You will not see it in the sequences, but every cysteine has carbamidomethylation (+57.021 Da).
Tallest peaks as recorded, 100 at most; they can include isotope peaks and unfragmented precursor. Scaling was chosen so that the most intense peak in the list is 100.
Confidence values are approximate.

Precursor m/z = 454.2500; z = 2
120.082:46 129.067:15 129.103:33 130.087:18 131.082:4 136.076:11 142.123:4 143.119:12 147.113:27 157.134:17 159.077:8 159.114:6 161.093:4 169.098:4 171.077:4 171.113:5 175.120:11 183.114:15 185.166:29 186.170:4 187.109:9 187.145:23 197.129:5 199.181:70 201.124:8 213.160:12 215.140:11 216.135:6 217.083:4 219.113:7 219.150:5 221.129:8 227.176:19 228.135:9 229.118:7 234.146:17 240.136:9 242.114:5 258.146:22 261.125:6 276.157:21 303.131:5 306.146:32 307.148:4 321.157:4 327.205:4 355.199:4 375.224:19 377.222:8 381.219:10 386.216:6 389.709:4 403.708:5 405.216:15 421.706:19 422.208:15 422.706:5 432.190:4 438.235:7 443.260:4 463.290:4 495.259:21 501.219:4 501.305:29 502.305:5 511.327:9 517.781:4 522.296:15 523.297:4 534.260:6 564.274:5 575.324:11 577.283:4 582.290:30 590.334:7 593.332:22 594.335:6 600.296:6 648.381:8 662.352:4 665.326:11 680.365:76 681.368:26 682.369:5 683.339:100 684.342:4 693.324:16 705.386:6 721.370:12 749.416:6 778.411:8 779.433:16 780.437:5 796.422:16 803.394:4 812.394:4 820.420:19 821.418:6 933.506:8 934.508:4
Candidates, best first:
  GAVSAFVEK (prob. 0.99)
Precursor error: +4.8 ppm
Order taken from the database: G1-A2
Fragment ions:
120.082	immonium F
129.067	b2
129.103	y1-H2O
130.087	y1-NH3
147.113	y1
228.135	b3
258.146	y2-H2O
276.157	y2
306.146	SAF internal
307.148	SAF internal M+1
375.224	y3
381.219	y7-H2O^2
405.216	VSAF internal
522.296	y4
523.297	y4 M+1
575.324	y5-H2O
593.332	y5
594.335	y5 M+1
662.352	y6-H2O
680.365	y6
681.368	y6 M+1
682.369	y6 M+2
779.433	y7
780.437	y7 M+1

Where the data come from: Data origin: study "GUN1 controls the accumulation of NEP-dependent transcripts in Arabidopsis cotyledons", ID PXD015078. The sample analysed here came from Arabidopsis thaliana. Conditions of this sample: strain: Col-0; genotype: wild type; material: seedlings (cotyledons); treatment: none (no lincomycin); time: 6 days after sowing; extract: soluble protein fraction. enzyme=trypsin. Mass spectrometer used: Q Exactive.